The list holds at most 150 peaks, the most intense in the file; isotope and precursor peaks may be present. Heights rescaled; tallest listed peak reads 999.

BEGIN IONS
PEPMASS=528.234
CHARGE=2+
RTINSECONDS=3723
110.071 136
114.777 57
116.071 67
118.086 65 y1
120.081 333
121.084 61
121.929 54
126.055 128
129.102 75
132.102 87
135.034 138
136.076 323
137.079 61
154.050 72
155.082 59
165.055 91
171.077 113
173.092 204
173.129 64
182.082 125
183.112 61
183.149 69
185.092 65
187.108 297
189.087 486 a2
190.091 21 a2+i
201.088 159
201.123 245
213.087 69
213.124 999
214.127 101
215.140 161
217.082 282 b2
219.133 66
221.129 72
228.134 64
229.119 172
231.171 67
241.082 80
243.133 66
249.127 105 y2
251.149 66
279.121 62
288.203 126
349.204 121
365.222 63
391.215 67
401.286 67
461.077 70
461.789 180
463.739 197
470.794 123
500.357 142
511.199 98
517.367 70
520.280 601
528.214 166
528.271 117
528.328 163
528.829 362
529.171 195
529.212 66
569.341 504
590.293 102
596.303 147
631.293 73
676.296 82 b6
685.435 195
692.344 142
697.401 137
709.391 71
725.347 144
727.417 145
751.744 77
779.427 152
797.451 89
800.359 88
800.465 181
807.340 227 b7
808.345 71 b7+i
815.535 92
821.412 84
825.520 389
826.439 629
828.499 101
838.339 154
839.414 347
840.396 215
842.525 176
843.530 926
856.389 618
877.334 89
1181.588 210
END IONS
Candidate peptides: {"SEKEAMMMV": "probable"}
Elemental formula: C42H74N10O15S3; Calculated mass: 1054.4497 Da; Matched intensity: 8%; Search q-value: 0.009; Taxon: Homo sapiens; Precursor neutral mass: 1054.453 Da

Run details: Organism: Homo sapiens. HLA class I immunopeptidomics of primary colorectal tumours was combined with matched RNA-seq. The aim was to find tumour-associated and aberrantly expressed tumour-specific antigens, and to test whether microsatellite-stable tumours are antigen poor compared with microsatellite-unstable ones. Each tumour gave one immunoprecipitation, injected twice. The sample: material: primary tumor tissue (large intestine); clinical group: mucinous adenocarcinoma; extract: HLA class I peptides (W6/32 immunoprecipitation). The workflow contained no protease digestion step. The data come from Orbitrap Ascend.